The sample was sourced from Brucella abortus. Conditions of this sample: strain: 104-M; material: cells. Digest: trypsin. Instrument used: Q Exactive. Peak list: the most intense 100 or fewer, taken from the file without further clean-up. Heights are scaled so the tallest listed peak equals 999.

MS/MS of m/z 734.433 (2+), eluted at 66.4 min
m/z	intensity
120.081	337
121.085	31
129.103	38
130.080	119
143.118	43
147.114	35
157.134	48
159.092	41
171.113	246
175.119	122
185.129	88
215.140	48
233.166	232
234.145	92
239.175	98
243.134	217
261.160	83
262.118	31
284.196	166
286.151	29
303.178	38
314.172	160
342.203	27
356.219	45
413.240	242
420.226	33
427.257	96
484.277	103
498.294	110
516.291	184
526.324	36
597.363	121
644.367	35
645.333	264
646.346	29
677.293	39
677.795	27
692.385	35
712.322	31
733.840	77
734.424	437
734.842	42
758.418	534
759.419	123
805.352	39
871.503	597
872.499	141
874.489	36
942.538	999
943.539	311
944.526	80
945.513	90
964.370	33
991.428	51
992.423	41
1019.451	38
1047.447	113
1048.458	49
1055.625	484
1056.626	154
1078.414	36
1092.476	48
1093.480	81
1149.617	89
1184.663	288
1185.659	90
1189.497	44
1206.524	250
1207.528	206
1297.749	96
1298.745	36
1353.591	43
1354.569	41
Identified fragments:
- 942.538: y8
- 871.503: y7
- 758.418: y6
- 1055.625: y9
- 943.539: y8 iso1
- 1184.663: y10
- 645.333: y5
- 171.113: b2
- 413.240: b4
- 243.134: int. LE
- 516.291: y4
- 284.196: b3
- 314.172: int. ALE
- 1056.626: y9 iso1
- 872.499: y7 iso1
- 759.419: y6 iso1
- 175.119: y1
- 597.363: b6
- 427.257: int. ALEI
- 1297.749: y11
- 1185.659: y10 iso1
- 185.129: int. AL
- 157.134: int. AL-28
- 215.140: int. LE-28
- 356.219: int. LEI
- 143.118: a2
- 303.178: y2
- 526.324: b5
- 1298.745: y11 iso1
- 286.151: y2-17
Sequence: VALEIAIIENVQR
Certainty: 99%
Next best: none close
PTMs: none
Formula: C65H114N18O20
Matched intensity: 63%
Observed mass: 1466.851 Da
Stretches of unproven order: V1-A2, N10-V11